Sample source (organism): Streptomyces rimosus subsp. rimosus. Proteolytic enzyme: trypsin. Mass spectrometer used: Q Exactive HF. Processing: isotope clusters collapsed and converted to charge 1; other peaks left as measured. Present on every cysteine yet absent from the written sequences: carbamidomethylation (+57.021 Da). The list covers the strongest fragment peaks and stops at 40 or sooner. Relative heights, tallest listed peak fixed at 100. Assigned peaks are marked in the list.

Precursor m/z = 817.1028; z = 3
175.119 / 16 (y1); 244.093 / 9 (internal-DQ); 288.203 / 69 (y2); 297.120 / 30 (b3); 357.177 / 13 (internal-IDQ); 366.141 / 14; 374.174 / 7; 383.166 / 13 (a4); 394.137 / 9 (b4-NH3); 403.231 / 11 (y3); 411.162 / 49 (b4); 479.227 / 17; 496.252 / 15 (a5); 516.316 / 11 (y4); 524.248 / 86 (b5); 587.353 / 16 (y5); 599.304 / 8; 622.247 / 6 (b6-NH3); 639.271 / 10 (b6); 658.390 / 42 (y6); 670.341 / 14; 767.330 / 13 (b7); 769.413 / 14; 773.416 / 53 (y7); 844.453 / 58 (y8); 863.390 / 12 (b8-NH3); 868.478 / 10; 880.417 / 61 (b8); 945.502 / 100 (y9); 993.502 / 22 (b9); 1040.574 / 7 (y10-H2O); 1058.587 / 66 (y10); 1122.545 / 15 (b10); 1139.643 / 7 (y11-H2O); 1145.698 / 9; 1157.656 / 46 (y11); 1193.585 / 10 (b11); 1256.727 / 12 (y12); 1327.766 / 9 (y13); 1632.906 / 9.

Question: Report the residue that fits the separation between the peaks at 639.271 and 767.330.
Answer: Gap: 128.059 | Match: glutamine (Q) | Residue mass: 128.059

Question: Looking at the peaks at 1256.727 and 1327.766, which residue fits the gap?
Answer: Observed 71.039, residue mass 71.037, matched to alanine (A).

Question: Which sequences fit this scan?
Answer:
1. (pyro)-QGQNIDQLLEAVVLTADAALDLR [confident, 99%]

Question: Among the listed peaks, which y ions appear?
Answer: y1, y2, y3, y4, y5, y6, y7, y8, y9, y10, y11, y12 and y13.

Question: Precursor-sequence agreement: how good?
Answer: Referenced to the computed m/z of 817.1026, the error is +0.2 ppm.